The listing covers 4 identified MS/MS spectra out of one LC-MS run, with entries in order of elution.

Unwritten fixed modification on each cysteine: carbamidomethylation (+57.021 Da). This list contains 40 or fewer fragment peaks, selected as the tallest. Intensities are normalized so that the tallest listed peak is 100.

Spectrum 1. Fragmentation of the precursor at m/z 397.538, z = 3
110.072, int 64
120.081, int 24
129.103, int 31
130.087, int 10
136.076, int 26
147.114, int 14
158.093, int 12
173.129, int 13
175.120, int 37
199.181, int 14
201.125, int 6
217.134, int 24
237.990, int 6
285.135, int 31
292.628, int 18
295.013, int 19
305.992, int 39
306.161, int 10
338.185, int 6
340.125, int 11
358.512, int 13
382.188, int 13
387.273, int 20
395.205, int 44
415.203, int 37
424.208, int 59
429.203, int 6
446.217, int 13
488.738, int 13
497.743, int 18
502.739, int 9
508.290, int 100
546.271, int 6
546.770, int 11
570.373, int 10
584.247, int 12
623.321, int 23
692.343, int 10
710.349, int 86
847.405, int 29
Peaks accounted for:
m/z 175.120: y1
m/z 338.185: y2
m/z 395.205: y3
m/z 508.290: y4
m/z 623.321: y5
m/z 710.349: y6
m/z 847.405: y7
m/z 424.208: y7(2+)
m/z 497.743: y8(2+)
m/z 546.271: y9(2+)
m/z 158.093: y1-17
m/z 692.343: y6-18
m/z 415.203: y7-18(2+)
m/z 488.738: y8-18(2+)
m/z 285.135: int(FH)
m/z 340.125: int(HSD)
m/z 382.188: int(PFH)
m/z 584.247: int(PFHSD)
m/z 110.072: Imm-H
m/z 120.081: Imm-F
m/z 136.076: Imm-Y
Assignment: VPFHSDLGYR, probability 0.99
Modifications: none; Source protein: Lysophosphatidylserine lipase ABHD12 (ABHD12, Q8N2K0); Location: 362-371

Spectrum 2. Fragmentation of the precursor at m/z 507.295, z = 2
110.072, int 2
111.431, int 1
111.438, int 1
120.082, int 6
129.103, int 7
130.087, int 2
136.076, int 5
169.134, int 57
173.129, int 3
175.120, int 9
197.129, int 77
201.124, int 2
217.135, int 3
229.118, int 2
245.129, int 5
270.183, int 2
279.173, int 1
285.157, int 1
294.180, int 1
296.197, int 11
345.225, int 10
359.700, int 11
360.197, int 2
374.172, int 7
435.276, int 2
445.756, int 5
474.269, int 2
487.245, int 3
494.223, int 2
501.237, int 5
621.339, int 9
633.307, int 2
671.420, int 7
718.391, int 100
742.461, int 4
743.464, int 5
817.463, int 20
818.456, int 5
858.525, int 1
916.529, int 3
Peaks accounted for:
m/z 175.120: y1
m/z 345.225: y3
m/z 474.269: y4
m/z 621.339: y5
m/z 718.391: y6
m/z 359.700: y6(2+)
m/z 817.463: y7
m/z 916.529: y8
m/z 197.129: b2
m/z 296.197: b3
m/z 169.134: a2
m/z 217.135: int(PF-28)
m/z 245.129: int(PF)
m/z 374.172: int(PFQ(+0.98))
m/z 120.082: Imm-F
Assignment: PVVPFQ(+0.98)LGR, probability 0.99
Modifications: deamidation on Q6; Source protein: Lysophosphatidylserine lipase ABHD12 (ABHD12, Q8N2K0); Location: 334-342

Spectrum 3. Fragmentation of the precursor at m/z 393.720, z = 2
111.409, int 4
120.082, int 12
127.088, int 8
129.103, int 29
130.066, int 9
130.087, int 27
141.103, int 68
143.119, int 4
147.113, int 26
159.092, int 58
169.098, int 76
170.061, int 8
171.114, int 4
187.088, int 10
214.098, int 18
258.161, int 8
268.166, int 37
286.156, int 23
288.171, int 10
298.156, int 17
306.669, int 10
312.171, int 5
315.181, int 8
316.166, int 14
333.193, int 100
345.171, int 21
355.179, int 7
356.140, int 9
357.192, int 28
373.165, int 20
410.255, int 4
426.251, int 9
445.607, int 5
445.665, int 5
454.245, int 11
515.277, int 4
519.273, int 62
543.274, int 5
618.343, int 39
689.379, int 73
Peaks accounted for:
m/z 147.113: y1
m/z 333.193: y2
m/z 519.273: y3
m/z 618.343: y4
m/z 689.379: y5
m/z 169.098: b2
m/z 268.166: b3
m/z 454.245: b4
m/z 129.103: y1-18
m/z 130.087: y1-17
m/z 315.181: y2-18
m/z 316.166: y2-17
m/z 141.103: a2
m/z 426.251: a4
m/z 143.119: int(AV-28)
m/z 171.114: int(AV)
m/z 258.161: int(VW-28)
m/z 286.156: int(VW)
m/z 345.171: int(WW-28)
m/z 357.192: int(AVW)
m/z 373.165: int(WW)
m/z 543.274: int(AVWW)
m/z 159.092: Imm-W
Assignment: PAVWWK, probability 0.99
Modifications: none; Source protein: Lysophosphatidylserine lipase ABHD12 (ABHD12, Q8N2K0); Location: 145-150

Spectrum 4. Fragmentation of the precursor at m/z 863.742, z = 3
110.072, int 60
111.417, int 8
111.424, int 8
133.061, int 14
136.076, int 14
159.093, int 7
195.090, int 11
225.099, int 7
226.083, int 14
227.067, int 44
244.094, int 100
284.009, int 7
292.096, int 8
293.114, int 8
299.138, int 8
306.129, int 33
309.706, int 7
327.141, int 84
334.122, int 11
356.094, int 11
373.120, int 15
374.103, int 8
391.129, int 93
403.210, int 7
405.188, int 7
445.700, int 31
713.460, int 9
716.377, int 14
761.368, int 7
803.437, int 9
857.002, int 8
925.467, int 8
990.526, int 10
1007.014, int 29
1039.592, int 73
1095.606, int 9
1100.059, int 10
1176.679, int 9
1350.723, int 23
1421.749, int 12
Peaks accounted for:
m/z 133.061: y1
m/z 327.141: y3
m/z 716.377: y6
m/z 1039.592: y9
m/z 1350.723: y12
m/z 1421.749: y13
m/z 803.437: y15(2+)
m/z 925.467: y17(2+)
m/z 1007.014: y18(2+)
m/z 1100.059: y19(2+)
m/z 244.094: b2
m/z 391.129: b3
m/z 226.083: b2-18
m/z 227.067: b2-17
m/z 373.120: b3-18
m/z 374.103: b3-17
m/z 195.090: int(HG)
m/z 225.099: int(SH)
m/z 293.114: int(YE)
m/z 306.129: int(M(+15.99)W-28)
m/z 334.122: int(M(+15.99)W)
m/z 713.460: int(PIILYL)
m/z 110.072: Imm-H
m/z 136.076: Imm-Y
m/z 159.093: Imm-W
Assignment: DQM(+15.99)WYEDALASSHPIILYLHGN, probability 0.99
Modifications: oxidation on M3; Source protein: Lysophosphatidylserine lipase ABHD12 (ABHD12, Q8N2K0); Location: 156-177

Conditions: The biological material was derived from Homo sapiens. The spectra were recorded with HCD fragmentation.